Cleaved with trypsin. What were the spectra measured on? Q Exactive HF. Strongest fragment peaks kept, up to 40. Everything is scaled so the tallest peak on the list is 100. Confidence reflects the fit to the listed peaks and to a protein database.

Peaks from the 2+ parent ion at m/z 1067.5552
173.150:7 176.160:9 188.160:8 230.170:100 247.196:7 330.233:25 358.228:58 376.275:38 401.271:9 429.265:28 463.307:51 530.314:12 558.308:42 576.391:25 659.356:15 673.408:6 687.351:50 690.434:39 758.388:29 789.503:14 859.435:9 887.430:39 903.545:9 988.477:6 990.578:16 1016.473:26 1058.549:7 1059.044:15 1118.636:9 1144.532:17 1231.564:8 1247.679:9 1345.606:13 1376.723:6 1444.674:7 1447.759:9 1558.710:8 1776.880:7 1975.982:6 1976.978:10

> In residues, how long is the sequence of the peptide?
15 residues in total.

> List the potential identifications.
[TMT6plex]-QAEEAEEQSNVNLSK[TMT6plex] (confidence 99%)

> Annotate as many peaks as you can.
[(230.170, "cleaved tag"), (330.233, "a1"), (358.228, "b1"), (376.275, "y1"), (401.271, "a2"), (429.265, "b2"), (463.307, "y2"), (530.314, "a3"), (558.308, "b3"), (576.391, "y3"), (659.356, "a4"), (673.408, "y4-NH3"), (687.351, "b4"), (690.434, "y4"), (758.388, "b5"), (789.503, "y5"), (859.435, "a6"), (887.430, "b6"), (903.545, "y6"), (988.477, "a7"), (990.578, "y7"), (1016.473, "b7"), (1058.549, "p-H2O^2"), (1059.044, "p-NH3^2"), (1118.636, "y8"), (1144.532, "b8"), (1231.564, "b9"), (1247.679, "y9"), (1345.606, "b10"), (1376.723, "y10"), (1444.674, "b11"), (1447.759, "y11"), (1558.710, "b12"), (1776.880, "y14")]

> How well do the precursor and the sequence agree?
The mass error is +0.1 ppm, as the calculated m/z is 1067.5550.

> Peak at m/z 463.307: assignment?
m/z 463.307 is identified as y2, representing the last 2 residues (SK), charge 1+.

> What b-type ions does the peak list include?
b1, b2, b3, b4, b5, b6, b7, b8, b9, b10, b11 and b12.

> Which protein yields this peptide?
Myosin-1 (MYH1, Q8MJV0), residues 1884 to 1898 (not unique: other genes encoding it, 1).